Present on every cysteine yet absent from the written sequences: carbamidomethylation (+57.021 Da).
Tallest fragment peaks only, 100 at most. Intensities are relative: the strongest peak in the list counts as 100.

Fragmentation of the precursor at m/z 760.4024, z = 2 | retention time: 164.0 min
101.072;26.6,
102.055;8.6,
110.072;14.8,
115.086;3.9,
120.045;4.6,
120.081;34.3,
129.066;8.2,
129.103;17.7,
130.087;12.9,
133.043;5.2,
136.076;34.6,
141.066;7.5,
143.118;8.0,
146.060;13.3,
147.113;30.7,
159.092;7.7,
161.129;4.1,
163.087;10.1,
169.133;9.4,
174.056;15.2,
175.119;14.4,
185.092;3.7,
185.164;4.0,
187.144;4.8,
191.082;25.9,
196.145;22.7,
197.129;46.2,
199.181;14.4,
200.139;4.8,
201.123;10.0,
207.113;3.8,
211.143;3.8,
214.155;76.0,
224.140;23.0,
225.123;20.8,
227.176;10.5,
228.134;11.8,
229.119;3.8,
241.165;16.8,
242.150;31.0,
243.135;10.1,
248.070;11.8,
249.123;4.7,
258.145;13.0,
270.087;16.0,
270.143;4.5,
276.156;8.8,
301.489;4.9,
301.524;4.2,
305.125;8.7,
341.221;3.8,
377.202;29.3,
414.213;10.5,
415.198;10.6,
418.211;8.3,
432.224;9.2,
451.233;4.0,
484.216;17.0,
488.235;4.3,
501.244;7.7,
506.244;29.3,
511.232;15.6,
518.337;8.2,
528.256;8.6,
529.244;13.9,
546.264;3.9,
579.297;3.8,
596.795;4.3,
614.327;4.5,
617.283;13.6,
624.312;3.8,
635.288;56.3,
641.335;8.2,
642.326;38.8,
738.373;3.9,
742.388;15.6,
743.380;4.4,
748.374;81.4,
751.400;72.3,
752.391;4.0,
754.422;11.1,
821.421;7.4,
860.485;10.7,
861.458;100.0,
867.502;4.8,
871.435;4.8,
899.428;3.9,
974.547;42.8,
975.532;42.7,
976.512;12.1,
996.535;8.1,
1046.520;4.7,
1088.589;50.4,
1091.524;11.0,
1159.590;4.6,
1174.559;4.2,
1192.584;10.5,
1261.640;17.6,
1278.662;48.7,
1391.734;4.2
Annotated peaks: y7 (861.458) | y6 (748.374) | a2 (214.155) | prec-18^2+ (751.400) | y5 (635.288) | y9 (1088.589) | y10 (1278.662) | y8 (974.547) | b5-17 (642.326) | b2 (242.150) | y1 (147.113) | y4 (506.244) | y3 (377.202) | a1 (101.072) | b2-18 (224.140) | b2-17 (225.123) | y1-18 (129.103) | y10-17 (1261.640) | internal-LL-28 (199.181) | b4-17 (529.244) | y5-18 (617.283) | y2-18 (258.145) | y1-17 (130.087) | internal-NL (228.134) | b6-18 (754.422) | b3-17 (415.198) | internal-LL (227.176) | b3-18 (414.213) | internal-IE (243.135) | b3 (432.224) | y2 (276.156) | internal-W(kyn)N (305.125) | imm E (102.055) | b4-18 (528.256) | internal-LW(kyn)N (418.211) | b5-18 (641.335) | imm W (159.092) | internal-NL-28 (200.139) | b7-18 (867.502) | y4-18 (488.235) | y11 (1391.734) | b4 (546.264) | internal-NLL (341.221)
Candidates:
- QLW(kyn)NLLIEETEK (0.90)
PTMs: oxidation to kynurenine on W3
Explained intensity: 63%
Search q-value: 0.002
Species: Gallus gallus
Residues whose order the peaks leave open: none

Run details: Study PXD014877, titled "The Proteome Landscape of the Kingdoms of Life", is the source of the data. Protease: trypsin. Fragment spectra were generated by HCD and measured on Q Exactive.